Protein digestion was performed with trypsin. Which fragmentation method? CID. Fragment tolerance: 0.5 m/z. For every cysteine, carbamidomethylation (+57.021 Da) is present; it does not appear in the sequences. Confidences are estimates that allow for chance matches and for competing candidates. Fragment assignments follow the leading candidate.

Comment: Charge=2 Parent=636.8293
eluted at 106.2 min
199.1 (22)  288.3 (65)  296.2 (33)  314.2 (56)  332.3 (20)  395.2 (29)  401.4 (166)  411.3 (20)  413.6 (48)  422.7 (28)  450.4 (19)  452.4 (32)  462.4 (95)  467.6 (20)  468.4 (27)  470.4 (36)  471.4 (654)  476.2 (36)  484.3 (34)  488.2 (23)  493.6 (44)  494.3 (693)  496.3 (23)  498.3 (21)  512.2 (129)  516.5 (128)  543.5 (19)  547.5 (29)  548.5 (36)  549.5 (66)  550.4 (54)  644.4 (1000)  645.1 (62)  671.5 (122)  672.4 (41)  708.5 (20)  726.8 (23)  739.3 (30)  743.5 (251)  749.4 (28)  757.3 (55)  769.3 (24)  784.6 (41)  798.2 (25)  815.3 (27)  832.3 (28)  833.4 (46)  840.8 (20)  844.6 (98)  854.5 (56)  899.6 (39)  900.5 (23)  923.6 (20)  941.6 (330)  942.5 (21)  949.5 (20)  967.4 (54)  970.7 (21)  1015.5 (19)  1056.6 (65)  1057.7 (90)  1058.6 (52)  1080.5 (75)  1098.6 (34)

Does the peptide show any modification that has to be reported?
No reportable modification.

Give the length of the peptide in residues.
Number of residues: 11.

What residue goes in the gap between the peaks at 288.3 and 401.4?
It works out to 113.1, which fits leucine or isoleucine (L/I) (residue mass 113.1).

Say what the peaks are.
288.3 y(2)
401.4 y(3)
516.5 y(4)
644.4 y(5)
743.5 y(6)
844.6 y(7)
941.6 y(8)
471.4 y(8)++
1056.6 y(9)
757.3 b(7)
1098.6 b(10)
498.3 y(4)-H2O
923.6 y(8)-H2O
462.4 y(8)-H2O++
199.1 b(2)-H2O
314.2 b(3)-H2O
411.3 b(4)-H2O
512.2 b(5)-H2O
967.4 b(9)-H2O
1080.5 b(10)-H2O
942.5 y(8) iso1

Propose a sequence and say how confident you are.
ESDPTVQDLLR 99%

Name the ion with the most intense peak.
m/z 644.4 is identified as y(5), representing the last 5 residues (QDLLR), charge 1+.